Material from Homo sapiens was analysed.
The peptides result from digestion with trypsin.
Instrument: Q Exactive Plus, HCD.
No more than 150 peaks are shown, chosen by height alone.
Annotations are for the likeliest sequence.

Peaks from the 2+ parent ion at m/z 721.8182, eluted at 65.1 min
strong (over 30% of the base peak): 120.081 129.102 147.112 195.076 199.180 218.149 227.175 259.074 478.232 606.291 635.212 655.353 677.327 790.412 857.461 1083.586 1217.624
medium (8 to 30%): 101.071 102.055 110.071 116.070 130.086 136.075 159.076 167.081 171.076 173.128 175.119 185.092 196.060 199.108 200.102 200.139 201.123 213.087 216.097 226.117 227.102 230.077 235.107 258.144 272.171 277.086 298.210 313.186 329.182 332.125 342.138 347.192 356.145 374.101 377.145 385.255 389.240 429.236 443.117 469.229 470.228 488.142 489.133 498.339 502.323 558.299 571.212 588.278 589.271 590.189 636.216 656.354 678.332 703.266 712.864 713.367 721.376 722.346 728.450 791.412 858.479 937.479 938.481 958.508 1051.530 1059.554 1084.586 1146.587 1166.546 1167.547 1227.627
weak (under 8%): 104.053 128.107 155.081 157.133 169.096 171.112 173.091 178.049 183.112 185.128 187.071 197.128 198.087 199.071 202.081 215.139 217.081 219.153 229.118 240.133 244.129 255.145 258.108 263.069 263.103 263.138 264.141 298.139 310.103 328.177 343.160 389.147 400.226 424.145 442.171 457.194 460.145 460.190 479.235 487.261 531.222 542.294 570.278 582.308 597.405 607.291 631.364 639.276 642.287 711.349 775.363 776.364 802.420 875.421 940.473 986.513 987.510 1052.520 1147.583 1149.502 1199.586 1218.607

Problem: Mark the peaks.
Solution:
- y1 +K, 147.112
- y2 +A, 218.149
- y3 +E, 347.192
- y4 +M, 478.232
- y5 +Q, 606.291
- y6 +A, 677.327
- y7 +L, 790.412
- y8 +F, 937.479
- y9 +N, 1051.530
- y10 +D, 1166.546
- b2 +EM(+15.99), 277.086
- y1-H2O, 129.102
- y1-NH3, 130.086
- y2-H2O, 200.139
- y2-NH3, 201.123
- y3-H2O, 329.182
- y5-H2O, 588.278
- b2-CH4SO, 213.087
- b2-H2O, 259.074
- b3-H2O, 374.101
- b4-H2O, 488.142
- b4-NH3, 489.133
- b5-H2O, 635.212
- a1, 102.055
- internal LAQ, 313.186
- internal MEA, 332.125
- internal DNF, 377.145
- internal QME, 389.147
- Imm-Q, 101.071
- Imm-M, 104.053
- Imm-F, 120.081
- y2 13C, 219.153
- y4 13C, 479.235
- y5 13C, 607.291
- b5-H2O 13C, 636.216
- y6 13C, 678.332
- y7 13C, 791.412
- y8 13C, 938.481
- y10 13C, 1167.547

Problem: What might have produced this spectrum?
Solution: EM(+15.99)DNFLAQMEAK [99%]
Further peaks fit a co-eluting peptide: LLASTTPEEILEK, charge 2, m/z 722.40; its peaks: b2 227.175, b3 298.210, y3 389.240, y4 502.323, y5 631.364, y7 857.461, y8 958.508, y9 1059.554, y10 1146.587, y11 1217.624